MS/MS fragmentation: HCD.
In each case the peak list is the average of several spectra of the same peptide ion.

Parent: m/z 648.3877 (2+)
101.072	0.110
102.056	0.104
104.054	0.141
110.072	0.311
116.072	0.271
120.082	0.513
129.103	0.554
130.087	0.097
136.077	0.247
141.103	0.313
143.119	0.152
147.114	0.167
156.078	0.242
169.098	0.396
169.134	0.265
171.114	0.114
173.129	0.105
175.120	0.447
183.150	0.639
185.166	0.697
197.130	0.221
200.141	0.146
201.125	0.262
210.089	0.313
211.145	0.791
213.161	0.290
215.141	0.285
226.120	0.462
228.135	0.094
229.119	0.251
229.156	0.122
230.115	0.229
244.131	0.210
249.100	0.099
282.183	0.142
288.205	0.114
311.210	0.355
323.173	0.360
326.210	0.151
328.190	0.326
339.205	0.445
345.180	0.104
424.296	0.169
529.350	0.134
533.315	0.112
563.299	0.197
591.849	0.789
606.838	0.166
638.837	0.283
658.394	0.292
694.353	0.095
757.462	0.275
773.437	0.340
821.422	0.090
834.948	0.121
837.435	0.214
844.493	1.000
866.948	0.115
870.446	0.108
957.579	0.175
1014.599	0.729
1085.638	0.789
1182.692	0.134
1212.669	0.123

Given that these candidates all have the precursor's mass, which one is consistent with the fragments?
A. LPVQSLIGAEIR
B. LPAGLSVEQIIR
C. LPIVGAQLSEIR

Option B, LPAGLSVEQIIR.

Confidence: confident
Ions assigned:
m/z 101.072: immonium Q
m/z 102.056: immonium E
m/z 175.120: y1
m/z 183.150: a2
m/z 211.145: b2
m/z 226.120: int PAG
m/z 282.183: b3
m/z 288.205: y2
m/z 311.210: a4
m/z 339.205: b4
m/z 529.350: y4
m/z 591.849: y11++
m/z 658.394: y5
m/z 757.462: y6
m/z 844.493: y7
m/z 957.579: y8
m/z 1014.599: y9
m/z 1085.638: y10
m/z 1182.692: y11